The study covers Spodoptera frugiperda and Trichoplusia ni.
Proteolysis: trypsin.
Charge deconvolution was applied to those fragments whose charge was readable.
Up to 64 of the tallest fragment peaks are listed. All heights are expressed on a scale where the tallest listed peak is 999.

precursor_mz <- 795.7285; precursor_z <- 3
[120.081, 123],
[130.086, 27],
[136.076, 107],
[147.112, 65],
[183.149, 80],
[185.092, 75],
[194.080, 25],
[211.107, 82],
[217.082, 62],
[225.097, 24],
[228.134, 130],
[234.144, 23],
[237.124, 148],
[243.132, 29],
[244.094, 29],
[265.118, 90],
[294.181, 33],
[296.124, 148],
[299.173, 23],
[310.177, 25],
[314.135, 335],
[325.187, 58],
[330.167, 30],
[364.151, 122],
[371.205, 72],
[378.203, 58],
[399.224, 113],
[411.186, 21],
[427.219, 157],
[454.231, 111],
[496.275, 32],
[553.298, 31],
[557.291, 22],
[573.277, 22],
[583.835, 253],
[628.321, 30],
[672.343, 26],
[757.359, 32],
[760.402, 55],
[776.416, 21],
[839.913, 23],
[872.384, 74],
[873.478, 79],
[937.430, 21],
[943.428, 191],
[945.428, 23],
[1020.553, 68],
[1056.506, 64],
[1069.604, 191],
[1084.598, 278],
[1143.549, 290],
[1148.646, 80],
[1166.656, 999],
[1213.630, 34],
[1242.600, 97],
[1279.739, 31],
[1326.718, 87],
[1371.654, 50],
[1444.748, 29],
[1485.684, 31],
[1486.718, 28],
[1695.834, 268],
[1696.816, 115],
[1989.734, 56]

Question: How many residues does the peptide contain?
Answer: 21 residues long.

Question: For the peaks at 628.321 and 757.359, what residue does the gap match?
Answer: The separation is 129.038, consistent with glutamate (E) at residue mass 129.043.

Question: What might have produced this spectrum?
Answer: VQTDFVPLNEVSLADEAWHSK
Chance of being right: 99%
Not ruled out: none

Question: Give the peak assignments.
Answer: Imm-F (120.081), y1-NH3 (130.086), y1 (147.112), b2-NH3 (211.107), b2 (228.134), y2 (234.144), int. PLN (325.187), int. TDF (364.151), y3 (371.205), int. PLNE (454.231), int. PLNEV (553.298), y4 (557.291), b5-H2O (573.277), y5 (628.321), b6-H2O (672.343), y6 (757.359), y15-NH3 2+ (839.913), y7 (872.384), y8 (943.428), y9 (1056.506), b10 (1143.549), y11 (1242.600), y12 (1371.654), y13 (1485.684), y15 (1695.834)